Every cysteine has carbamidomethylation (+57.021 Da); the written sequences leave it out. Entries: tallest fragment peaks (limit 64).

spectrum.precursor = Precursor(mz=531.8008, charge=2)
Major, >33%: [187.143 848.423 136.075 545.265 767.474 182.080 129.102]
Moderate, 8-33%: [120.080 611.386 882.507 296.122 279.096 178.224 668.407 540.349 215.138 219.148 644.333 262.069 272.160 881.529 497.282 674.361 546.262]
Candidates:
1. KAVQIAGVNY, confident
PTMs: none | Elemental formula: C48H79N13O14 | Calculated mass: 1061.5869 Da | Error: +0.1 ppm | Intensity explained: 34% | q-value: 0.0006 | Organism: Mycolicibacterium smegmatis | Measured neutral mass: 1061.587 Da | Termini: one end was not made by the enzyme | Order not fixed by the main ion series: K1-I5
Peak labels: 136.075 immonium Y, 182.080 y1, 279.096 y2-NH3, 296.122 y2, 540.349 b5, 611.386 b6, 668.407 b7, 767.474 b8

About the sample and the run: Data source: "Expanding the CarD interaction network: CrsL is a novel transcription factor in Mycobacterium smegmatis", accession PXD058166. Source species: Mycolicibacterium smegmatis. Sample details: material: cells; genotype: wild type (untagged); time: stationary phase (24 h); medium: Middlebrook 7H9 with 0.2% glycerol and 0.05% Tween 80; extract: anti-FLAG immunoprecipitation eluate. The peptides come from proteins digested with trypsin. Acquisition: HCD on Orbitrap Fusion Lumos.